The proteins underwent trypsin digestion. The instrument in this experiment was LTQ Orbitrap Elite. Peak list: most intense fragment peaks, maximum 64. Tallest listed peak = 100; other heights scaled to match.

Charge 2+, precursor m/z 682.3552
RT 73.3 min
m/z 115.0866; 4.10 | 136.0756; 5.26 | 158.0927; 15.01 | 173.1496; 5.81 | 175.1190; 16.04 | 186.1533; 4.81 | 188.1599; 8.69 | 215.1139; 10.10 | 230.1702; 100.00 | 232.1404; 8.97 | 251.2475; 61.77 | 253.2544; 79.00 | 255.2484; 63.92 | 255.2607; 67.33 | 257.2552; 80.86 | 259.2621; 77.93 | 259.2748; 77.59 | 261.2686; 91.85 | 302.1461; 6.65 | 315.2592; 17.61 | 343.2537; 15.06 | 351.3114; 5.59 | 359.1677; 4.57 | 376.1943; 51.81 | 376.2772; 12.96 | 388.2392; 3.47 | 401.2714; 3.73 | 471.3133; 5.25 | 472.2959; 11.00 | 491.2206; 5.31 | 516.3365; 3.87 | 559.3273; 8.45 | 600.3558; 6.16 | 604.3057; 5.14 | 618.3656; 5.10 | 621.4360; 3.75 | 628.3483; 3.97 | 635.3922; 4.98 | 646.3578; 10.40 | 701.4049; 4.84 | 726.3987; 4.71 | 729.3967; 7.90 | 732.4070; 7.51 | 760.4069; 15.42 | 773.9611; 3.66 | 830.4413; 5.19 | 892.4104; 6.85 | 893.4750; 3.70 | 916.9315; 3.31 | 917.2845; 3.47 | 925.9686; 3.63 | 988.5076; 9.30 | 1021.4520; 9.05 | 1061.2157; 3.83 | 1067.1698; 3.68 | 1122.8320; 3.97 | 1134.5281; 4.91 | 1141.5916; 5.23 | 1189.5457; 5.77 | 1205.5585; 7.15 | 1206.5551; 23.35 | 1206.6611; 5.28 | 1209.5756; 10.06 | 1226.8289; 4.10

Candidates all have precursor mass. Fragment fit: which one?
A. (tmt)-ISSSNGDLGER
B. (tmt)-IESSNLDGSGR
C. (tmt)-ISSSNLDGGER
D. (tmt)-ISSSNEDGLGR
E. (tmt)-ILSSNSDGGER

(B)

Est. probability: 99%
Labelled peaks: 175.12 = y1; 232.14 = y2; 376.19 = y4; 491.22 = y5; 604.31 = y6; 892.41 = y9; 1021.45 = y10; 343.25 = b1; 472.30 = b2; 559.33 = b3; 646.36 = b4; 760.41 = b5; 988.51 = b7; 158.09 = y1-NH3; 215.11 = y2-NH3; 302.15 = y3-NH3; 359.17 = y4-NH3; 628.35 = b4-H2O; 315.26 = a1; 618.37 = a4; 732.41 = a5; 230.17 = whole tag